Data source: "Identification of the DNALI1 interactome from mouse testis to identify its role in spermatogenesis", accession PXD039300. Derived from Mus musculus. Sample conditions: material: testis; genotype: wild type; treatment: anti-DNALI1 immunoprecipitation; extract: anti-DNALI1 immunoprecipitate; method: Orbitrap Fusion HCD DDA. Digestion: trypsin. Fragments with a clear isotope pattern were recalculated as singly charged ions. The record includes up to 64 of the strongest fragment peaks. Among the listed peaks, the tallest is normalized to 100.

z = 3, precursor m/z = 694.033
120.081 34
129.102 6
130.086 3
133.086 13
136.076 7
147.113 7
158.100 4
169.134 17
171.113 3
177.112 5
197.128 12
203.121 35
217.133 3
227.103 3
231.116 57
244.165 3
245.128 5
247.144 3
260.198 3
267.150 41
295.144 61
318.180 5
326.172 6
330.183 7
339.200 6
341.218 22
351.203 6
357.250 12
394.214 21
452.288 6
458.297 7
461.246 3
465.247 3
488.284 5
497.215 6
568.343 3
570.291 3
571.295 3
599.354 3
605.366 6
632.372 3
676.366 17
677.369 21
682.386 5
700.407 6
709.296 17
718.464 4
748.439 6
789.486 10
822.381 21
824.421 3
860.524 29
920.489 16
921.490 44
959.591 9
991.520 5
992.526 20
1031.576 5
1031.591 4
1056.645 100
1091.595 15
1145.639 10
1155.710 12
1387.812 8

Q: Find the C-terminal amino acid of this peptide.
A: Lysine [K].

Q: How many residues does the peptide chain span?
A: Peptide length = 20 residues.

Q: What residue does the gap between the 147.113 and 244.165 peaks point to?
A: A gap of 97.052 fits proline (P), residue mass 97.053.

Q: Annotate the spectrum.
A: y1 +K at 147.113; y2 +P at 244.165; y3 +P at 341.218; y3^2 at 171.113; y4 +F at 488.284; y6 +FI at 748.439; y9 +PSV at 1031.591; y11 +GG at 1145.639; b5 at 497.215; b7 +PD at 709.296; b8 +L at 822.381; y1-18 at 129.102; y1-17 at 130.086; imm. F at 120.081

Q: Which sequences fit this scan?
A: PPC[+57.0215]AAPDLLGGPSVFIFPPK (confidence 99%)